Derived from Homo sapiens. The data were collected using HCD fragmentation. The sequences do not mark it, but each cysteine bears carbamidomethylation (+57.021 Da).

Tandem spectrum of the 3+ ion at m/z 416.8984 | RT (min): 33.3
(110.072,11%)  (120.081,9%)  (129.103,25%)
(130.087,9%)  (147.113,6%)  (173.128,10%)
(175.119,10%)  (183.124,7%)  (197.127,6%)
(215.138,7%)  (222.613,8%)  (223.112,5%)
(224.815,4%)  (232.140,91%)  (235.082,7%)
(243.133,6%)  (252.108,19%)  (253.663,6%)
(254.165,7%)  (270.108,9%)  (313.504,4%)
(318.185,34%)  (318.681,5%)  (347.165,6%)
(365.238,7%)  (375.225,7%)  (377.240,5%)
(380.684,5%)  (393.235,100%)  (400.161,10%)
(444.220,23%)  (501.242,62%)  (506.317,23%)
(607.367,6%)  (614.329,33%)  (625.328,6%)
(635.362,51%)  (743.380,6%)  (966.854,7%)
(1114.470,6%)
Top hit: RVHIEIGPDGR 0.99
Mods: none
Intensity explained: 75%
Cleavages seen: 8 of 10
Observed mass: 1247.673 Da
Identified fragments: [(110.072, "immonium H"), (175.119, "y1"), (215.138, "internal IE-CO"), (222.613, "y4++"), (232.140, "y2"), (243.133, "internal IE"), (253.663, "b4++"), (270.108, "internal GPD"), (318.185, "b5++"), (347.165, "y3"), (365.238, "a3"), (375.225, "b3-H2O"), (393.235, "b3"), (444.220, "y4"), (501.242, "y5"), (506.317, "b4"), (607.367, "a5"), (614.329, "y6"), (635.362, "b5")]